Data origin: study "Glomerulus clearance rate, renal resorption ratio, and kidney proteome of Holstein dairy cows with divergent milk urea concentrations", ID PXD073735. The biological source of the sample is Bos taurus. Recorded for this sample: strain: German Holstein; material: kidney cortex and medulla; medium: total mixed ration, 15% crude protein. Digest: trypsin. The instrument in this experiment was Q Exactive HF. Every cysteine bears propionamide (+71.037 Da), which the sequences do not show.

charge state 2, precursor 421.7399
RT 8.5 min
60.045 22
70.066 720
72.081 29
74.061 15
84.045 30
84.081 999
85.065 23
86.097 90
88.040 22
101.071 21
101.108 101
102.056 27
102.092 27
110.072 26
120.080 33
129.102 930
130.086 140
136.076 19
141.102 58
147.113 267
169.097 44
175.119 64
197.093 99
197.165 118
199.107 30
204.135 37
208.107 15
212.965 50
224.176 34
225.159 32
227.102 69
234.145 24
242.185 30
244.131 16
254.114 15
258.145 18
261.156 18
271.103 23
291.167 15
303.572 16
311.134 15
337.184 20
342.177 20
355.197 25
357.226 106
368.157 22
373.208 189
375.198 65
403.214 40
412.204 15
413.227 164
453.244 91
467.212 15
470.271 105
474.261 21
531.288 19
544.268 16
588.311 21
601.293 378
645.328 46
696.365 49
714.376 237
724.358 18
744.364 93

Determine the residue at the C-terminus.
K (lysine).

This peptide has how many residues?
Residues: 8.

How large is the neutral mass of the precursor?
By the relation M = (m/z − 1.00728) × 2, M is 841.465 Da.

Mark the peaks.
147.11: y1 +K, 373.21: y3 +PE, 244.13: y4^2 +N, 544.27: y5 +G, 601.29: y6 +G, 714.38: y7 +L, 242.19: b2 +KL, 470.27: b5 +GGN, 696.37: b7 +PE, 129.10: y1-H2O, 130.09: y1-NH3, 258.15: y2-H2O, 355.20: y3-H2O, 224.18: b2-H2O, 225.16: b2-NH3, 453.24: b5-NH3, 101.11: a1, 413.23: prec-NH3^2, 199.11: PE-CO internal, 227.10: PE internal, 342.18: LGGN internal, 70.07: P immonium, 84.05: E-H2O immonium, 84.08: K-NH3 immonium, 86.10: L/I immonium, 102.06: E immonium

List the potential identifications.
KLGGNPEK
Conf.: 0.99

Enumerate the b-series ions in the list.
b2, b5 and b7.

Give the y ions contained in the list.
y1, y3, y4, y5, y6 and y7.

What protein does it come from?
Cytoplasmic aconitate hydratase (ACO1, Q0VCU1), residues 106 to 113.

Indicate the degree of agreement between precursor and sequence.
The calculated m/z equals 421.7402; accordingly, the error equals -0.6 ppm.